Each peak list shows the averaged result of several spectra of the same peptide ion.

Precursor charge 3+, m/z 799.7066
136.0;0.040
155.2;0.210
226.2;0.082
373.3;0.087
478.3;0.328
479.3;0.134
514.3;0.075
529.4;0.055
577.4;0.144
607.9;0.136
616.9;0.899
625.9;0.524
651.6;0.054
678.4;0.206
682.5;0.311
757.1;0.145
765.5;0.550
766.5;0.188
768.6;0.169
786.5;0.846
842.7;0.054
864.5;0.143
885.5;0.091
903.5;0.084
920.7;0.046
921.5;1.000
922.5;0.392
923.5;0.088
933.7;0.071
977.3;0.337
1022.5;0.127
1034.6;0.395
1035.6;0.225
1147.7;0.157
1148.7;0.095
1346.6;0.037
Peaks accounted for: y4 478.3 | y5 +V 577.4 | y6 +T 678.4 | y7 +S 765.5 | y8 +V 864.5 | y9 +G 921.5 | y10 +L 1034.6 | y11 +L 1147.7 | y17^2 933.7 | y18^2 +S 977.3 | b8 885.5 | b9 +H 1022.5 | b11^2 +VE 625.9 | b12^2 +L 682.5 | b17^3 607.9 | y3-H2O 373.3 | y9-H2O 903.5 | b5-H2O 514.3 | b11-H2O^2 or y17-H2O^3 616.9 | y14^2 or y21^3 757.1 | y4 M+1 479.3 | y7 M+1 766.5 | y9 M+1 922.5 | y10 M+1 1035.6 | y11 M+1 1148.7
Best candidate: EAEDSESHHVELLGVSTVSEDK
Conf.: 99%
Alternative assignments: none found
PTMs: none
Monoisotopic mass: 2396.0979 Da
Explained intensity: 80%
Bonds covered: 12 of 21
Residues whose order the peaks leave open: E1-D4, E6-H8, V10-E11, S19-K22

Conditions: Sample from Zea mays. Peptide fragmentation: HCD. Fragment masses are of low resolution, good to about 0.5 m/z.